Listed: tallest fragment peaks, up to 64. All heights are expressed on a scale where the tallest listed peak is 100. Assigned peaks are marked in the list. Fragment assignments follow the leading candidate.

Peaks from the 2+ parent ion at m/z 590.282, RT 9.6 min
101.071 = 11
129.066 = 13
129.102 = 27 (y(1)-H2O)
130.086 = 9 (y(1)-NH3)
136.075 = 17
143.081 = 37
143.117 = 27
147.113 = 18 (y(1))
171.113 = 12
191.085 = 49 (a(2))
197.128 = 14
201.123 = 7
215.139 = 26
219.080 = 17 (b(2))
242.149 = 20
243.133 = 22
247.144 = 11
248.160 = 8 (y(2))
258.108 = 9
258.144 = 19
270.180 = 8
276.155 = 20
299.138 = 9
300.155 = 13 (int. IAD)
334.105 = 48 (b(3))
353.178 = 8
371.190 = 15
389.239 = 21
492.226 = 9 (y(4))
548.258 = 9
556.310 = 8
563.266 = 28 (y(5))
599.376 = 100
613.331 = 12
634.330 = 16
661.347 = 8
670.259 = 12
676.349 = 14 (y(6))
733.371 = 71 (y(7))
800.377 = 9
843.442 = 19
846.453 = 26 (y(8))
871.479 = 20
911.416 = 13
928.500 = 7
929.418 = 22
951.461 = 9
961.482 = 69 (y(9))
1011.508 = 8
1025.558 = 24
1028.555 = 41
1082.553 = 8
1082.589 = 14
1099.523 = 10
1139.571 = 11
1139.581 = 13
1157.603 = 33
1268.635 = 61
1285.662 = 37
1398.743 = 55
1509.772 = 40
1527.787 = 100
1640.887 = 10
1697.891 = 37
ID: SMDLGIADETK - 0.99
Modified residues: none
Theoretical neutral mass: 1178.5489 Da
Matched intensity: 27%
Neutral mass: 1178.549 Da
Stretches of unproven order: S1-M2, D8-E9
Another precursor seems to contribute: AGIEIQEGKEDPLLEK (3+), giving b(2) 129.066, b(3) 242.149, y(2) 276.155, b(4) 371.190, y(3) 389.239, y(5) 599.376, y(7) 843.442, y(9) 1028.555, y(10) 1157.603, y(11) 1285.662, y(12) 1398.743, y(13) 1527.787, y(15) 1697.891

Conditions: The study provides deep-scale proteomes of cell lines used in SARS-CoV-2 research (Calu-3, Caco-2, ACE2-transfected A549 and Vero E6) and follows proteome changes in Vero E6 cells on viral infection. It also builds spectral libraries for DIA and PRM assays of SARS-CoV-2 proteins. The peptides come from proteins digested with trypsin. Acquisition was done on Orbitrap Fusion Lumos.